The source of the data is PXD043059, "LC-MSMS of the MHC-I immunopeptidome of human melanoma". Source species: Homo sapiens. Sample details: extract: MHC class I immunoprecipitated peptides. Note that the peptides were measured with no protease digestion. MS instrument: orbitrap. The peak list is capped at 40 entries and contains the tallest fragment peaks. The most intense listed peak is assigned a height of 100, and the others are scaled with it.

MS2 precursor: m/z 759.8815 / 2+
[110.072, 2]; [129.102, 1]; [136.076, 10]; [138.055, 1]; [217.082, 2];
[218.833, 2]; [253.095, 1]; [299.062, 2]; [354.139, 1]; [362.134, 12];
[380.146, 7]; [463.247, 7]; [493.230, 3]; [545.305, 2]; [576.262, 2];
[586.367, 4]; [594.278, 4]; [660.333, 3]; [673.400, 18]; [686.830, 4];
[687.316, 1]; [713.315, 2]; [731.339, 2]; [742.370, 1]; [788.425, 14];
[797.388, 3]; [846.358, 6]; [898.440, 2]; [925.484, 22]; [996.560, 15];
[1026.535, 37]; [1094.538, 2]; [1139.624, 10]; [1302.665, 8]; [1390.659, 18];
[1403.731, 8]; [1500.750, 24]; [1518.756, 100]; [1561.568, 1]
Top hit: DTYLTHDSPSVRK
Assignment confidence: very high, 99%
Modified residues: none | Chemical formula: C65H103N19O23 | Calculated mass: 1517.7474 Da | Backbone bonds with an ion: 9 of 12 | Organism: Homo sapiens | Neutral mass: 1517.748 Da
Ion assignments:
[110.072, 2] = imm H; [129.102, 1] = y1-H2O+; [136.076, 10] = imm Y; [138.055, 1] = unassigned; [217.082, 2] = b2+;
[218.833, 2] = unassigned; [253.095, 1] = internal-HD; [299.062, 2] = unassigned; [354.139, 1] = internal-THD; [362.134, 12] = b3-H2O+;
[380.146, 7] = b3+; [463.247, 7] = y8++; [493.230, 3] = b4+; [545.305, 2] = unassigned; [576.262, 2] = b5-H2O+;
[586.367, 4] = y5+; [594.278, 4] = b5+; [660.333, 3] = unassigned; [673.400, 18] = y6+; [686.830, 4] = b12++;
[687.316, 1] = unassigned; [713.315, 2] = unassigned; [731.339, 2] = b6+; [742.370, 1] = unassigned; [788.425, 14] = y7+;
[797.388, 3] = unassigned; [846.358, 6] = b7+; [898.440, 2] = unassigned; [925.484, 22] = y8+; [996.560, 15] = unassigned;
[1026.535, 37] = y9+; [1094.538, 2] = unassigned; [1139.624, 10] = y10+; [1302.665, 8] = unassigned; [1390.659, 18] = unassigned;
[1403.731, 8] = y12+; [1500.750, 24] = unassigned; [1518.756, 100] = p+; [1561.568, 1] = unassigned